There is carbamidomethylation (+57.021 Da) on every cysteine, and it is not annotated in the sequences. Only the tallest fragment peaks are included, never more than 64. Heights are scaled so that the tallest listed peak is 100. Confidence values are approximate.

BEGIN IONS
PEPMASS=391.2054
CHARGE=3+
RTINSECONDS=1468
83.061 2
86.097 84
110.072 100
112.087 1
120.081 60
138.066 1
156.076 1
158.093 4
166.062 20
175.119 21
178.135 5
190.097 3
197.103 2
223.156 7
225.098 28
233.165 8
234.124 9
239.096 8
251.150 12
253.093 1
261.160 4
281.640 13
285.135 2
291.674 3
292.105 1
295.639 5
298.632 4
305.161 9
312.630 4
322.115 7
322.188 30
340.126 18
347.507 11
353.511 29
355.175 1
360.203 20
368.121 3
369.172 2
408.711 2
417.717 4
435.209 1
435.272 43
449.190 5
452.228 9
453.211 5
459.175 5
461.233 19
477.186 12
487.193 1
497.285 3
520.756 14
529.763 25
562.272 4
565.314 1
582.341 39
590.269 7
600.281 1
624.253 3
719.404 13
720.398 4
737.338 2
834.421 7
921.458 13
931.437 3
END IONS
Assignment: IHSDHFIFR
Reliability: 99%
Molecular formula: C55H78N16O13
Theoretical neutral mass: 1170.5934 Da
Precursor error: +0.8 ppm
Intensity explained: 86%
Bond coverage: 8 of 8
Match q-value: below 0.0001
From protein: YgiW/YdeI family stress tolerance OB fold protein (GPY51_03035, A0A6L9JID1)
Position in protein: 81-89
Order taken from the database: none
Peak labels:
immonium L/I 86.097
immonium H 110.072
immonium R-17 112.087
immonium F 120.081
y1-17 158.093
y1 175.119
internal HS-28 197.103
a2 223.156
internal HS 225.098
internal FI-28 233.165
b2 251.150
internal DH 253.093
internal FI 261.160
internal HF 285.135
y4^2 291.674
b5^2 295.639
y2-17 305.161
internal HSD-18 322.115
y2 322.188
internal HSD 340.126
y8^3 353.511
y5^2 360.203
b6^2 369.172
y6-18^2 408.711
y6^2 417.717
y3 435.272
y7-18^2 452.228
b4 453.211
y7^2 461.233
internal HSDH 477.186
internal SDHF 487.193
y8-18^2 520.756
y8^2 529.763
a5 562.272
y4-17 565.314
y4 582.341
b5 590.269
y5 719.404
y5 isotope 720.398
b6 737.338
y6 834.421
y7 921.458

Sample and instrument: The sample derives from Photorhabdus laumondii. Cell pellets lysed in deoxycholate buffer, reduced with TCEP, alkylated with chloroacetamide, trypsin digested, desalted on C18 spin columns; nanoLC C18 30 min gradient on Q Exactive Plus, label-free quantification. Proteolytic enzyme: trypsin.